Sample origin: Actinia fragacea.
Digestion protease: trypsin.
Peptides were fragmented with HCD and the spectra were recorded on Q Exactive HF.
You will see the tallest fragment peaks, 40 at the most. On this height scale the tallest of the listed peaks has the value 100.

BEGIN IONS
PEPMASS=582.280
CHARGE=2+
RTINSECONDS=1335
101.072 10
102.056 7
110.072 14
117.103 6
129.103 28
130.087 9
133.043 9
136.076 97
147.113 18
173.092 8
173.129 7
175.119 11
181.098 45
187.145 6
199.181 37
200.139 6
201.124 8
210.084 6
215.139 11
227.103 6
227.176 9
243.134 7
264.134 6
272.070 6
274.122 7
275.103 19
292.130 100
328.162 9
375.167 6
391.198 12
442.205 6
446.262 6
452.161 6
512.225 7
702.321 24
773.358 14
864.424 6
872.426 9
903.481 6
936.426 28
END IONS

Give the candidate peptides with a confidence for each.
1) YQVAPYNHAT - 99%

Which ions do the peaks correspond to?
328.162 [y3], 442.205 [y4], 702.321 [y6], 773.358 [y7], 872.426 [y8], 292.130 [b2], 391.198 [b3], 102.056 [y1-H2O], 173.092 [y2-H2O], 274.122 [b2-H2O], 275.103 [b2-NH3], 264.134 [a2], 375.167 [PYN internal], 512.225 [PYNH internal], 101.072 [imm. Q], 110.072 [imm. H], 136.076 [imm. Y]

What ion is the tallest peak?
m/z 292.130 is identified as b2, representing the first 2 residues (YQ), charge 1+.

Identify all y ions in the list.
y3, y4, y6, y7 and y8.

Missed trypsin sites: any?
None were missed.

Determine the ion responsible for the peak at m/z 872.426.
You are looking at y8 at m/z 872.426, which corresponds to the last 8 residues (VAPYNHAT), charge 1+.